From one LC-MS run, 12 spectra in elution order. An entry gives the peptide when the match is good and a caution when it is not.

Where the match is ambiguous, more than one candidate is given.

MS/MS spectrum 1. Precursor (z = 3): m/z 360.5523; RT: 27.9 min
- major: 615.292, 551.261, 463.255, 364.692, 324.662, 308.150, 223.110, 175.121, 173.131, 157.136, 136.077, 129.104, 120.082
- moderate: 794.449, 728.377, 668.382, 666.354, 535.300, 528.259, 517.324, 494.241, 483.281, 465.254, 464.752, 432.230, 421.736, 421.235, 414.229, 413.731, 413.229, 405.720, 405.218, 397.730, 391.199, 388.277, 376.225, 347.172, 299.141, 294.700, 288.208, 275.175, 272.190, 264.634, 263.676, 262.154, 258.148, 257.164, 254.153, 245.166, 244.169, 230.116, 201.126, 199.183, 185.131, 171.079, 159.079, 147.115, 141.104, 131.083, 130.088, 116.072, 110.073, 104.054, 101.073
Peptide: IKQFVSTQK isolated at M+1 [0.90]
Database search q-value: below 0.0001
Neutral mass: 1078.635 Da (M+1 peak)
Peak identities: Q immonium at 101.073, F immonium at 120.082, y1-H2O at 129.104, y1-NH3 at 130.088, y1 at 147.115, y2-H2O at 257.164, y2-NH3 at 258.148, y2 at 275.175, y3 at 376.225, y4 at 463.255, y8++ at 483.281, b4 at 517.324

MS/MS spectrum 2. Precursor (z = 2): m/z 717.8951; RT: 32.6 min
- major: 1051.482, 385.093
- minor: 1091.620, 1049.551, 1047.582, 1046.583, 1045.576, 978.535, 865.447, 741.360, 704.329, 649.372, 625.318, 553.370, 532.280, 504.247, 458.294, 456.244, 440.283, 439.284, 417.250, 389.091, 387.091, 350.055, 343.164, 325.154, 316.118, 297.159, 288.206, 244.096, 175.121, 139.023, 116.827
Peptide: ENVIITDTGSTKR isolated at M+1 [0.90]
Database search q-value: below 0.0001
Neutral mass: 1433.776 Da (M+1 peak)
Peak identities: y1 at 175.121, b2 at 244.096, b3-H2O at 325.154, b3 at 343.164, y6 at 649.372, y8 at 865.447, y9 at 978.535, y10 at 1091.620

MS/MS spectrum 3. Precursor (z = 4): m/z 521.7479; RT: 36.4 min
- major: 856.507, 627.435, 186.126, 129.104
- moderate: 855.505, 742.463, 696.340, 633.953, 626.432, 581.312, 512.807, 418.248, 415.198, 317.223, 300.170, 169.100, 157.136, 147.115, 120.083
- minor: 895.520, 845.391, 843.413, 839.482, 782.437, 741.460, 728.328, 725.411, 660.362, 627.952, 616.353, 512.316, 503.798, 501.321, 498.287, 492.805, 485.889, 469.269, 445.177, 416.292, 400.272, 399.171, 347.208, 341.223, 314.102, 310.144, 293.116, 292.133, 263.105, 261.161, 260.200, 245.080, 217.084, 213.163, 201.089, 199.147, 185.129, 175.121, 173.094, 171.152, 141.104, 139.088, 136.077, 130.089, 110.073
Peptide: AIDESIHEIDDDDDTPKR [0.65]
Neutral mass: 2082.962 Da
Peak identities: H immonium at 110.073, a2 at 157.136, y1 at 175.121, b2 at 185.129, y3 at 400.272, y7-NH3++ at 415.198, y12+++ at 485.889, y4 at 501.321, y5 at 616.353, y16+++ at 633.953, y12++ at 728.328

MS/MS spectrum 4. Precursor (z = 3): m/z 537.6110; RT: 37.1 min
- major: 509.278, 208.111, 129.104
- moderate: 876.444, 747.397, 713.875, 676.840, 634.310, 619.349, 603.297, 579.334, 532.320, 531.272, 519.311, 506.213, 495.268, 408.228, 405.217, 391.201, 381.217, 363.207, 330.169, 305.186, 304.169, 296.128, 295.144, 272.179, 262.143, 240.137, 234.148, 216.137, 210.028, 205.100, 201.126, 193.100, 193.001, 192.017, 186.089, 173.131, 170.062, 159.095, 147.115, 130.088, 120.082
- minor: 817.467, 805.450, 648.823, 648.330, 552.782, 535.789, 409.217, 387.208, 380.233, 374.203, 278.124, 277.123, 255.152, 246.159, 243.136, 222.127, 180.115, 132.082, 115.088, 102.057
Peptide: EKFTDIELKDEDK isolated at M+1 [0.99]
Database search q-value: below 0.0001
Neutral mass: 1609.811 Da (M+1 peak)
Peak identities: a1 at 102.057, F immonium at 120.082, y1-H2O at 129.104, y1-NH3 at 130.088, y1 at 147.115, b2-H2O at 240.137, y2 at 262.143, internal-TDI at 330.169, y6++ at 374.203, b3-H2O at 387.208, b3 at 405.217, y8++ at 495.268, y4 at 506.213, parent-H2O+++ at 531.272, y9++ at 552.782, y5 at 634.310, y11++ at 676.840, y6 at 747.397, y7 at 876.444

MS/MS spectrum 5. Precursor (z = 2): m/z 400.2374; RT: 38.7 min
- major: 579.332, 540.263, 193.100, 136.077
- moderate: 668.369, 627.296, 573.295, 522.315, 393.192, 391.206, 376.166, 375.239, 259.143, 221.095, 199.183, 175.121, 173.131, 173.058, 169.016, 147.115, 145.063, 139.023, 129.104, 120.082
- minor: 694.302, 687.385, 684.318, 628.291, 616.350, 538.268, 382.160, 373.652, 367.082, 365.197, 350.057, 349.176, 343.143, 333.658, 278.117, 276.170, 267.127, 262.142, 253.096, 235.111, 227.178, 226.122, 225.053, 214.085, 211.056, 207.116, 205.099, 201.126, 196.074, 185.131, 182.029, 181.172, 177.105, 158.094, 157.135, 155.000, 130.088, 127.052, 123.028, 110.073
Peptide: ILE(-h2o)LSDK [0.35]
Neutral mass: 798.460 Da
Peak identities: y1-H2O at 129.104, y1-NH3 at 130.088, y1 at 147.115, a2 at 199.183, b2 at 227.178, y2 at 262.142, y3 at 349.176, y5 at 573.295, y6-H2O at 668.369

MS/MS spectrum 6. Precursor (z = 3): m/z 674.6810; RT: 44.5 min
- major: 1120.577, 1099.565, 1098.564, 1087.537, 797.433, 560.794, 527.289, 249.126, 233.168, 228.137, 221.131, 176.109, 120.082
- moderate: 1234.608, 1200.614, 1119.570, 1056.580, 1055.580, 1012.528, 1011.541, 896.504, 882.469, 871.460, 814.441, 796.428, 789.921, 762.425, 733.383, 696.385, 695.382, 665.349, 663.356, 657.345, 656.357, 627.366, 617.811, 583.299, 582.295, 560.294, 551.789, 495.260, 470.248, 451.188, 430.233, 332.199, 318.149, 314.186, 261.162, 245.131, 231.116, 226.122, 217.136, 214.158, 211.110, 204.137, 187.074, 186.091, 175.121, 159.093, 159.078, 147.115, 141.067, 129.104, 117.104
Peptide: ADAGQIM(ox)VDDKVVTFNGPK isolated at M+1 [0.85]
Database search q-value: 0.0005
Neutral mass: 2021.021 Da (M+1 peak)
Peak identities: F immonium at 120.082, y1-H2O at 129.104, y1 at 147.115, a2 at 159.078, b2 at 187.074, y6 at 663.356, y13++ at 733.383, y7 at 762.425, y14++ at 789.921, y16++ at 882.469

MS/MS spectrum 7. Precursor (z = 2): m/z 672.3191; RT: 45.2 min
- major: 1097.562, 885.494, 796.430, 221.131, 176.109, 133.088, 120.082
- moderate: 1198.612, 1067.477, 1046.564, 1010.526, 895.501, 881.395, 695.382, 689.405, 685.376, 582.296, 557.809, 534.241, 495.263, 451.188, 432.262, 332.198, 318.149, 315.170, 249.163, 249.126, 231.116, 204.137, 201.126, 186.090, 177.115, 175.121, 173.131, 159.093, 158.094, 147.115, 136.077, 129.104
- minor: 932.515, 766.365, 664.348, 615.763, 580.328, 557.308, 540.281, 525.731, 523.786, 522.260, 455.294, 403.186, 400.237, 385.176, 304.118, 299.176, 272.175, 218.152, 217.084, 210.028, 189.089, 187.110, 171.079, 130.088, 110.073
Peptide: LYWDNHDQPR [0.95]
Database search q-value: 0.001
Neutral mass: 1342.624 Da
Peak identities: H immonium at 110.073, Y immonium at 136.077, y1-NH3 at 158.094, W immonium at 159.093, y1 at 175.121, a2 at 249.163, y2 at 272.175, y5-NH3++ at 318.149, y3 at 400.237, y8-NH3++ at 525.731, y8++ at 534.241, y6 at 766.365, y7 at 881.395, y8 at 1067.477

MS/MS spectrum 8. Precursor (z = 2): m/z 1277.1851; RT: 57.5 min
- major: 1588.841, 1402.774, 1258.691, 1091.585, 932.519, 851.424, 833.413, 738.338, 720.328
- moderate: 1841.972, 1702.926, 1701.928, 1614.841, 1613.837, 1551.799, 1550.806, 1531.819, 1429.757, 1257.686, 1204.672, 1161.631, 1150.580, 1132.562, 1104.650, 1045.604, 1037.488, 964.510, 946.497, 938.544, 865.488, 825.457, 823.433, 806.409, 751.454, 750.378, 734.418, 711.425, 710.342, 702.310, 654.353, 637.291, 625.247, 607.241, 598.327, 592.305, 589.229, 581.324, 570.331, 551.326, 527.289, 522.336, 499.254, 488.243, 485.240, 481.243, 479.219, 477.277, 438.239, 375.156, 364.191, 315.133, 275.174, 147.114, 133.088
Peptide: ITGTDSYLIGEPTLPENSLLYQK isolated at M+1 [0.99]
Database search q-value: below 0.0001
Neutral mass: 2552.356 Da (M+1 peak)
Peak identities: y1 at 147.114, y2 at 275.174, internal-SYL at 364.191, internal-TGTD at 375.156, y3 at 438.239, internal-SYLI at 477.277, internal-DSYL at 479.219, b5 at 488.243, y4 at 551.326, internal-PENSLL at 654.353, a7 at 710.342, b7-H2O at 720.328, y6-NH3 at 734.418, b7 at 738.338, a8 at 823.433, b8-H2O at 833.413, b8 at 851.424, y7 at 865.488, b9-H2O at 946.497, b9 at 964.510, y9 at 1091.585, b11-H2O at 1132.562, b11 at 1150.580, y10 at 1204.672, y12 at 1402.774, y13 at 1531.819, y14 at 1588.841, y15 at 1701.928, y15 iso1 at 1702.926

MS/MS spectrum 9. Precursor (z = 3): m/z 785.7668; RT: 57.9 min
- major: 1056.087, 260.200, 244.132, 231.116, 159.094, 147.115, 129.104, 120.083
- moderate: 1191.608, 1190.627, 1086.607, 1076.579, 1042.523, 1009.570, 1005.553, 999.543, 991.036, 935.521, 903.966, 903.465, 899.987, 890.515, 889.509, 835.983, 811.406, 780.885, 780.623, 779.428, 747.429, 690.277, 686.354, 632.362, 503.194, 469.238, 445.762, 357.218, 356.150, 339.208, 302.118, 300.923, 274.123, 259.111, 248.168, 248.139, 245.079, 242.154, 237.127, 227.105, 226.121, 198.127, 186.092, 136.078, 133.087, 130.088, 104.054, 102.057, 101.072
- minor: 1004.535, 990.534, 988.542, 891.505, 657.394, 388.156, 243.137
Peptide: N(deam)KLQAELEDLITNQRPEITK isolated at M+1 [0.90]
Neutral mass: 2354.279 Da (M+1 peak)
Peak identities: Q immonium at 101.072, E immonium at 102.057, y1-H2O at 129.104, y1-NH3 at 130.088, y1 at 147.115, b2-H2O at 226.121, b2-NH3 at 227.105, b2 at 244.132, b3-H2O at 339.208, b3 at 357.218, parent-H2O+++ at 779.428, y15++ at 899.987, y16++ at 935.521, y17-H2O++ at 990.534, y17-NH3++ at 991.036, y17++ at 999.543, b9 at 1042.523, y18++ at 1056.087, y9 at 1086.607

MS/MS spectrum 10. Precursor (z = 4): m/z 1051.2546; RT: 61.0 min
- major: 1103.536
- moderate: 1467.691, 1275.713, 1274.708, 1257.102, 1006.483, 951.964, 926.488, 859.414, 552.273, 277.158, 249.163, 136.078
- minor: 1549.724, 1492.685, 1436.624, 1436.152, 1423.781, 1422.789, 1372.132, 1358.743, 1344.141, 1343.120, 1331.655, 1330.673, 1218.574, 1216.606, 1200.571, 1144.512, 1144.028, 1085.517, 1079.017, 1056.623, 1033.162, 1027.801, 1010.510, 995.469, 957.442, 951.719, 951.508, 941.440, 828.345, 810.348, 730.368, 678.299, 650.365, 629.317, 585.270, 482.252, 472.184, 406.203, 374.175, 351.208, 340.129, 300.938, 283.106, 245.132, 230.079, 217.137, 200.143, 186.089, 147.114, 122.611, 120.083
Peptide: IYESGYDLPDKADPNHPNEMLIGDGQNIPFETFMGFK isolated at M+2 [0.75]; else IYESGYDLPDKADPNHPNEMLIGDGQN(deam)IPFETFMGFK isolated at M+1 [0.05]
Neutral mass: 4200.989 Da (M+2 peak)
Peak identities for the leading candidate: F immonium at 120.083, Y immonium at 136.078, y1 at 147.114, internal-GQ at 186.089, internal-KA at 200.143, internal-PF-CO at 217.137, internal-GDG at 230.079, internal-PF at 245.132, a2 at 249.163, b2 at 277.158, y3 at 351.208, internal-PFE at 374.175, b3 at 406.203, y4 at 482.252, y9++ at 552.273, y5 at 629.317, y6 at 730.368, b7-H2O at 810.348, b7 at 828.345, y7 at 859.414, b8 at 941.440, b26+++ at 957.442, b27+++ at 995.469, y8 at 1006.483, b28+++ at 1033.162, y19-NH3++ at 1079.017, y9-H2O at 1085.517, y9 at 1103.536, b20++ at 1144.028, b21++ at 1200.571, y10 at 1216.606, b22++ at 1257.102, y11 at 1330.673, b24++ at 1343.120, b13 at 1467.691, b27++ at 1492.685

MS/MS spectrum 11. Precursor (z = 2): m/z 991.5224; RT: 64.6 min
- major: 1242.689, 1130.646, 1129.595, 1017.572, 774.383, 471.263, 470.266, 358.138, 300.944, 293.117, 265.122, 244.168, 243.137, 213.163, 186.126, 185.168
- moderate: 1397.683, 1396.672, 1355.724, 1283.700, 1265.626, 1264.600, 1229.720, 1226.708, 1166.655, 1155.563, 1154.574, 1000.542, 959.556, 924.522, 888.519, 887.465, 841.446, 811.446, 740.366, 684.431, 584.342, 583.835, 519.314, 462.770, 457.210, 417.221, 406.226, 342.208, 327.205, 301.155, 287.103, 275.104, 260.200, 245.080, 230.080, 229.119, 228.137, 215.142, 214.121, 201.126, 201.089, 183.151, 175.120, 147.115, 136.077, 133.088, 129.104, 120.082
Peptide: (cam)-GVSPDNLIELLNLDQER [0.75]
Neutral mass: 1981.030 Da
Peak identities: y1 at 175.120, a2 at 186.126, b2 at 214.121, b3 at 301.155, b7 at 740.366, y6 at 774.383, y14++ at 841.446, y7 at 887.465, y8 at 1000.542, y9 at 1129.595, y10 at 1242.689

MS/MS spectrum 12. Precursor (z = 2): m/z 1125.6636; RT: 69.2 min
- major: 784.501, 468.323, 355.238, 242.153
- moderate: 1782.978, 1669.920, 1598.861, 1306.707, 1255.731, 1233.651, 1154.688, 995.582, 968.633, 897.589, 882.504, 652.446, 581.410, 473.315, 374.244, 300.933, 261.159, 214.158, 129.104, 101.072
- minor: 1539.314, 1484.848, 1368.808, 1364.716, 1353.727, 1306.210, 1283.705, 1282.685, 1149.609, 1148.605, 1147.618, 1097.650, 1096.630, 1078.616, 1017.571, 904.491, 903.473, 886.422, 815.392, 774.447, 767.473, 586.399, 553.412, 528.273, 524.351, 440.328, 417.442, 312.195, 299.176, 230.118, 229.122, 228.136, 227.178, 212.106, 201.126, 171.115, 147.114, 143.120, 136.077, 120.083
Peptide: (cam)-ALLIIADDITGEALPTLVLNK [0.75]
Neutral mass: 2249.313 Da
Peak identities: a1 at 101.072, y1-H2O at 129.104, y1 at 147.114, internal-DI-CO at 201.126, a2 at 214.158, internal-LL at 227.178, internal-LN at 228.136, internal-DI at 229.122, b2 at 242.153, y2 at 261.159, internal-LPT at 312.195, b3 at 355.238, y3 at 374.244, a4 at 440.328, b4 at 468.323, y4 at 473.315, internal-PTLVL at 524.351, a5 at 553.412, b5 at 581.410, y5 at 586.399, b6 at 652.446, b7 at 767.473, y7 at 784.501, b8 at 882.504, y8 at 897.589, y9 at 968.633, b9 at 995.582, b10-H2O at 1078.616, b10 at 1096.630, y11 at 1154.688, y12 at 1255.731, b12 at 1282.685, b13 at 1353.727, y13 at 1368.808, y15 at 1598.861, y16 at 1669.920, y17 at 1782.978

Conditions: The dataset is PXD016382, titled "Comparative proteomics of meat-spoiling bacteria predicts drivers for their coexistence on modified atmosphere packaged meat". Experimental condition: material: bacterial cells; medium: meat simulation medium; time: exponential growth phase. Enzyme used for proteolysis: trypsin. Fragment spectra were generated by HCD and measured on Q Exactive HF-X.